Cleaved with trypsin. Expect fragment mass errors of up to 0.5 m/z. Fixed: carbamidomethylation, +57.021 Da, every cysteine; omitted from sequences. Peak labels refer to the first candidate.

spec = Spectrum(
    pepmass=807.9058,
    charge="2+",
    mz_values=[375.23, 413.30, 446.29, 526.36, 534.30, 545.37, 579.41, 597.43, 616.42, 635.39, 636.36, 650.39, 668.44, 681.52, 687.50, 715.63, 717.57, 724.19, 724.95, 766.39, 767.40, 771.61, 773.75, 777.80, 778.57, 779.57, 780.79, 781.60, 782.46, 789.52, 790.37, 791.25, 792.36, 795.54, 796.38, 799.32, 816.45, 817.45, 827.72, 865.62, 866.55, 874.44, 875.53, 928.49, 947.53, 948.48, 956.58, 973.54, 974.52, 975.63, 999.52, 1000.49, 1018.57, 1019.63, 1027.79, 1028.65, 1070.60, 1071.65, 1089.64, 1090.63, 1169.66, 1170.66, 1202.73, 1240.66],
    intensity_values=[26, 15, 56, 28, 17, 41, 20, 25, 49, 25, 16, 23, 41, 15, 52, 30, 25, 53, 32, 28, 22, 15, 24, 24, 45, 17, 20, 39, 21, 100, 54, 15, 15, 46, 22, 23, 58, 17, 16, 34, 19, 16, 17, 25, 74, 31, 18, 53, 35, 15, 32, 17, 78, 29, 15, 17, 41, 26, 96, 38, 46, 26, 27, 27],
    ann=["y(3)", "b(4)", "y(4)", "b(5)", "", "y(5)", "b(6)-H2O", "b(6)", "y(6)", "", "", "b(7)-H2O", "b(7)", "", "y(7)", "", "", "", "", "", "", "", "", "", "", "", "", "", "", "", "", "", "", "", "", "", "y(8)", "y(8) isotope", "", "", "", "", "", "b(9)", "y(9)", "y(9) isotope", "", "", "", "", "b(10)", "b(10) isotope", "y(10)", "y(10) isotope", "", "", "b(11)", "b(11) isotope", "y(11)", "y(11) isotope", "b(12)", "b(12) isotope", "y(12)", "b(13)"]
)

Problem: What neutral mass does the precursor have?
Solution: 1613.797 Da, found by subtracting 1.00728 from the m/z and multiplying the difference by 2.

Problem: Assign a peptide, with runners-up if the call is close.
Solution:
  SPDLLAAMEAAVAAER [very strong]

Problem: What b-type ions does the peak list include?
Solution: b4, b5, b6, b7, b9, b10, b11, b12 and b13.

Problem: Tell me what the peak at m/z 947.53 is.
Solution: The signal at m/z 947.53 is annotated y(9): the last 9 residues (MEAAVAAER), charge 1+.

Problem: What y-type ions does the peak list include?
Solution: y3, y4, y5, y6, y7, y8, y9, y10, y11 and y12.

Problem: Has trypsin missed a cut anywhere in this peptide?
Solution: None present.